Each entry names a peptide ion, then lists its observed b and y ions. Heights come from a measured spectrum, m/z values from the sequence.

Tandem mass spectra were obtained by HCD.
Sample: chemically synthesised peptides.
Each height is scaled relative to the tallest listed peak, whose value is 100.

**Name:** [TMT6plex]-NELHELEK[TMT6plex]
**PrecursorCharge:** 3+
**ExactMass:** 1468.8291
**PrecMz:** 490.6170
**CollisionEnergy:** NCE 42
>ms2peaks
344.213:18 (b1+)
362.203:19 (b4++)
376.276:34 (y1+)
426.724:11 (b5++)
442.756:2 (y5++)
473.256:100 (b2+)
483.266:2 (b6++)
505.318:31 (y2+)
586.340:83 (b3+)
618.402:27 (y3+)
723.399:4 (b4+)
747.445:17 (y4+)
852.441:1 (b5+)
884.504:1 (y5+)
$$$$

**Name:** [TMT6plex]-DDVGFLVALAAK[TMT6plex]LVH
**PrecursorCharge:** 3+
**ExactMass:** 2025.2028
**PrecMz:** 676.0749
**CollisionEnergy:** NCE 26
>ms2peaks
156.077:100 (y1+)
255.145:17 (y2+)
363.247:3 (y4++)
368.229:12 (y3+)
398.766:9 (y5++)
434.284:7 (y6++)
460.224:3 (b2+)
490.826:7 (y7++)
526.345:7 (y8++)
725.487:9 (y4+)
763.382:12 (b5+)
796.524:17 (y5+)
829.998:29 (b12++)
867.561:15 (y6+)
876.466:17 (b6+)
886.540:39 (b13++)
936.074:96 (b14++)
975.535:8 (b7+)
980.645:7 (y7+)
1046.572:12 (b8+)
1051.682:6 (y8+)
$$$$

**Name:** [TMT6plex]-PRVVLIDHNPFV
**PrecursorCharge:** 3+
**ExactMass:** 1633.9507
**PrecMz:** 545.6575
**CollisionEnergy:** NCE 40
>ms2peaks
118.086:2 (y1+)
242.166:2 (b2++)
265.155:7 (y2+)
341.234:2 (b4++)
362.207:5 (y3+)
397.776:7 (b5++)
454.318:4 (b6++)
511.832:100 (b7++)
580.361:15 (b8++)
637.383:8 (b9++)
681.461:2 (b4+)
794.545:5 (b5+)
907.629:2 (b6+)
1022.656:17 (b7+)
$$$$

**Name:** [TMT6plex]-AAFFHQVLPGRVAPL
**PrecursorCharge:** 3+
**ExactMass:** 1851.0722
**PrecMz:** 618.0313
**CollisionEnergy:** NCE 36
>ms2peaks
229.155:18 (y2+)
300.192:1 (y3+)
301.207:4 (b1+)
355.221:4 (y7++)
372.244:12 (b2+)
402.224:50 (b5++)
466.253:100 (b6++)
515.787:19 (b7++)
519.313:37 (b3+)
572.329:3 (b8++)
666.381:51 (b4+)
667.391:17 (y12++)
709.436:50 (y7+)
727.417:1 (b11++)
776.443:2 (y14++)
803.440:11 (b5+)
812.470:2 (b13++)
822.520:23 (y8+)
921.588:20 (y9+)
1049.647:9 (y10+)
$$$$

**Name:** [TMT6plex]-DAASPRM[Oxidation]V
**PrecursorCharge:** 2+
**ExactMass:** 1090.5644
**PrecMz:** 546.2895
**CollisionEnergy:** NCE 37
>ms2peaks
118.086:3 (y1+)
265.122:10 (y2+)
345.197:40 (b1+)
414.232:81 (b6++)
416.234:17 (b2+)
487.271:32 (b3+)
487.750:15 (b7++)
518.276:3 (y4+)
574.303:100 (b4+)
605.308:3 (y5+)
676.345:4 (y6+)
747.382:12 (y7+)
$$$$

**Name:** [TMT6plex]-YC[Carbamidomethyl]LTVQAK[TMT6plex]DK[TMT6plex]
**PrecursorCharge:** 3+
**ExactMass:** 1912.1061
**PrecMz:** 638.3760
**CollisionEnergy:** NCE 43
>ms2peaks
376.276:100 (y1+)
393.234:43 (b1+)
424.784:2 (y3++)
460.302:6 (y4++)
491.303:30 (y2+)
524.332:8 (y5++)
553.264:57 (b2+)
573.866:6 (y6++)
624.390:9 (y7++)
666.348:29 (b3+)
680.932:6 (y8++)
711.913:3 (b8++)
760.947:8 (y9++)
767.396:40 (b4+)
769.426:11 (b9++)
848.561:4 (y3+)
866.464:12 (b5+)
919.598:11 (y4+)
994.523:13 (b6+)
1047.656:8 (y5+)
1065.560:6 (b7+)
1146.725:4 (y6+)
1247.772:4 (y7+)
$$$$

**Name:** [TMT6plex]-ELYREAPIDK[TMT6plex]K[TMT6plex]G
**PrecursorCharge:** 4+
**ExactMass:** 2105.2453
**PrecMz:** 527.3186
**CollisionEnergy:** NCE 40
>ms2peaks
359.213:25 (b1+)
372.578:11 (y6+++)
395.781:62 (y3++)
396.234:25 (b4++)
433.297:10 (y2+)
453.295:23 (y4++)
460.756:19 (b5++)
472.297:43 (b2+)
491.305:4 (y9+++)
496.274:9 (b6++)
509.837:22 (y5++)
544.801:5 (b7++)
545.659:3 (y10+++)
558.363:100 (y6++)
558.659:2 (b10+++)
583.354:16 (y11+++)
593.882:25 (y7++)
601.343:3 (b8++)
658.403:17 (y8++)
658.856:51 (b9++)
1316.705:3 (b9+)
$$$$

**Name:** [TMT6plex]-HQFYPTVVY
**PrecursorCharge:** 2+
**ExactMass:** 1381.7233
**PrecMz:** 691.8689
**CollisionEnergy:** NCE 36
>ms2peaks
182.081:9 (y1+)
281.150:7 (y2+)
367.229:18 (b1+)
380.218:1 (y3+)
403.213:30 (b4++)
451.740:4 (b5++)
495.288:41 (b2+)
502.264:3 (b6++)
578.318:1 (y5+)
642.356:76 (b3+)
805.419:100 (b4+)
902.472:2 (b5+)
1003.520:14 (b6+)
1102.588:5 (b7+)
$$$$

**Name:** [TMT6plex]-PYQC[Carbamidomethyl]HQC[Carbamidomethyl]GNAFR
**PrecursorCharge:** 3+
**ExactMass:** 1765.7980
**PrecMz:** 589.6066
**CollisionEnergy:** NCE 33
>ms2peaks
175.119:30 (y1+)
322.187:8 (y2+)
393.224:7 (y3+)
426.693:9 (y7++)
458.221:34 (b5++)
490.286:17 (b2+)
495.222:23 (y8++)
522.250:60 (b6++)
564.289:42 (y5+)
575.237:8 (y9++)
602.265:15 (b7++)
618.345:40 (b3+)
630.776:7 (b8++)
639.267:3 (y10++)
687.798:22 (b9++)
723.316:28 (b10++)
724.320:100 (y6+)
778.376:54 (b4+)
796.850:7 (b11++)
852.378:63 (y7+)
915.434:22 (b5+)
989.437:11 (y8+)
1149.468:5 (y9+)
$$$$

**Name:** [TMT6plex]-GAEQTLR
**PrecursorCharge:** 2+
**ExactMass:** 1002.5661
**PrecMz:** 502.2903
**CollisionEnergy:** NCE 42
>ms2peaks
175.119:100 (y1+)
287.192:10 (b1+)
288.203:11 (y2+)
358.229:23 (b2+)
389.251:4 (y3+)
487.271:50 (b3+)
517.309:18 (y4+)
615.330:52 (b4+)
646.352:6 (y5+)
716.378:41 (b5+)
717.389:15 (y6+)
$$$$